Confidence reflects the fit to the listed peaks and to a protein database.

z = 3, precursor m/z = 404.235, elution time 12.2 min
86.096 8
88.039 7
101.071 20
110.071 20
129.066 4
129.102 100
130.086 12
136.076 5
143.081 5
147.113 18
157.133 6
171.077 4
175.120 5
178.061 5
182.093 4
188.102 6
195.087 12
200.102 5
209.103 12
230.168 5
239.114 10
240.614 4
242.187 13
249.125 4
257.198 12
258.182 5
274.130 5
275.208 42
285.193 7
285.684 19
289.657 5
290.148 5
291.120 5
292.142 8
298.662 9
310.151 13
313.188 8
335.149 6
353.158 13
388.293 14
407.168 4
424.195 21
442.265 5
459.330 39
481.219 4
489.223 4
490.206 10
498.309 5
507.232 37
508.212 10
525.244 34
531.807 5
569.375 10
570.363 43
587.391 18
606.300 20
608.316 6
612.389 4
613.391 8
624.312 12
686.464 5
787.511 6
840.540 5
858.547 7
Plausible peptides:
1. NTHATVQAIKK 99%
Share of listed intensity explained: 80%
Bond coverage: 9 of 10
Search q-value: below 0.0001
Species: Toxoplasma gondii
Neutral mass: 1209.683 Da
Order not shown by the fragments: N1-T2
Fragment assignments:
- 129.102: y1-H2O
- 570.363: y5-NH3
- 275.208: y2
- 459.330: y4
- 507.232: b5-H2O
- 525.244: b5
- 424.195: b4
- 101.071: Imm-Q
- 606.300: b6-H2O
- 110.071: Imm-H
- 285.684: y5-NH3++
- 587.391: y5
- 147.113: y1
- 388.293: y3
- 310.151: internal THA
- 353.158: b3
- 242.187: internal IK
- 130.086: y1-NH3
- 624.312: b6
- 257.198: y2-H2O
- 209.103: internal HA
- 508.212: b5-NH3
- 239.114: internal TH
- 86.096: Imm-L/I
- 313.188: internal QAI
- 292.142: internal THA-H2O
- 858.547: y8
- 335.149: b3-H2O
- 188.102: a2
- 787.511: y7
- 498.309: y9++
- 230.168: y4++
- 258.182: y2-NH3
- 686.464: y6
- 200.102: internal QA
- 840.540: y8-H2O
- 407.168: b4-NH3

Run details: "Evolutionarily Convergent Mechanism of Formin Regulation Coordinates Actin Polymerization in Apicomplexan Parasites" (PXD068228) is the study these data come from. Sample: Toxoplasma gondii ME49. Sample details: strain: ME49; extract: in-gel tryptic digest. Protein digestion was performed with trypsin. Acquired on Orbitrap Eclipse.